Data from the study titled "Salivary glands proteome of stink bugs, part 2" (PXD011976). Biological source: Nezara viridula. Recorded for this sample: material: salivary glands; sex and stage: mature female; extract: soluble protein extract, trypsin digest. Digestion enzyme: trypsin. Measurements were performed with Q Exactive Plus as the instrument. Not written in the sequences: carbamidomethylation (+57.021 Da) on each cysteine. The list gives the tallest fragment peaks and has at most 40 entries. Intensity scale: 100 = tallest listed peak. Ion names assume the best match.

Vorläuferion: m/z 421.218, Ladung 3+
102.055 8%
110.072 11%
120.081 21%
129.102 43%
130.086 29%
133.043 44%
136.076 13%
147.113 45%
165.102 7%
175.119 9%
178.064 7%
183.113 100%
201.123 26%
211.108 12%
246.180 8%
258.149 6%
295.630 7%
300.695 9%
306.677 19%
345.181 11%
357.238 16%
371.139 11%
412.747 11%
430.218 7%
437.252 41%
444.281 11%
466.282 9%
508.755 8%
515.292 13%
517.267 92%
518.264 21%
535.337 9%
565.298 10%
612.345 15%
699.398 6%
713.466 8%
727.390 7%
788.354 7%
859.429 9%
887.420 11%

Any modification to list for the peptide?
No.

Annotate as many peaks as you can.
102.055 a1 | 129.102 y1-H2O | 130.086 y1-NH3 | 133.043 Imm-C(cam) | 147.113 y1 | 201.123 a2 | 211.108 b2-H2O | 246.180 y2 | 300.695 y5++ | 345.181 y8+++ | 357.238 y6++ | 371.139 b3-H2O | 437.252 y7++ | 444.281 y4 | 508.755 y8-NH3++ | 517.267 y8++ | 713.466 y6

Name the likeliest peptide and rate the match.
EVCCLRPTVK
Reliability: 99%